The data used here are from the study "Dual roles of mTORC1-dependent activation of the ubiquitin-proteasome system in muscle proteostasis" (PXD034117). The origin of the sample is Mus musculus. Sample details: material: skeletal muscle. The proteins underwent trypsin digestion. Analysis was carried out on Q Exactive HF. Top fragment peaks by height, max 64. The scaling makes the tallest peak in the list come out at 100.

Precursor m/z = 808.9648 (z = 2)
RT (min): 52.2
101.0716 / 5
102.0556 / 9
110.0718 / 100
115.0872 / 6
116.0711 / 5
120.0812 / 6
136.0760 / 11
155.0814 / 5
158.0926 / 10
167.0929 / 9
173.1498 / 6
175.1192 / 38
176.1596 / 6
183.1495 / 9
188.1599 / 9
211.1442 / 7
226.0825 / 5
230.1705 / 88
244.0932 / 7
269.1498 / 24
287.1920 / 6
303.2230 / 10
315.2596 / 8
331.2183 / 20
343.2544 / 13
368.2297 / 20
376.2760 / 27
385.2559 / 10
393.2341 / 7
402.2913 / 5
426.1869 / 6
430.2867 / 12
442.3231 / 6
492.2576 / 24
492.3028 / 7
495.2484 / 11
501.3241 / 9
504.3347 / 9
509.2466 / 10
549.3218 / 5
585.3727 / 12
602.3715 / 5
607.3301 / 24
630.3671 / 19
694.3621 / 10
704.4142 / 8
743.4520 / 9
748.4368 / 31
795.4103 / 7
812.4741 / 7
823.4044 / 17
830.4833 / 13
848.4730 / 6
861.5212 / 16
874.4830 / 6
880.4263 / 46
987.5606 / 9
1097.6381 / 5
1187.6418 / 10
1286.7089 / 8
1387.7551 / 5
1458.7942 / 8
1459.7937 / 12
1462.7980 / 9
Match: (tmt)-TVAELSVQGNLTR
Confidence: 0.99
Not ruled out: none close
Molecular formula: C66[13C]4H122N19[15N]O23; Calculated mass: 1615.9096 Da; Share of listed intensity explained: 33%; Cleavages seen: 7 of 12; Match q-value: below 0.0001; Organism: Mus musculus; Observed mass: 1615.915 Da
Assignments: Q immonium at 101.0716, E immonium at 102.0556, y1-NH3 at 158.0926, y1 at 175.1192, tag ion at 230.1705, a1 at 303.2230, b1 at 331.2183, a2 at 402.2913, b2 at 430.2867, b3 at 501.3241, a4 at 602.3715, b4 at 630.3671, b5 at 743.4520, b6-H2O at 812.4741, b6 at 830.4833, y8 at 874.4830, y9 at 987.5606, y11 at 1187.6418, y12 at 1286.7089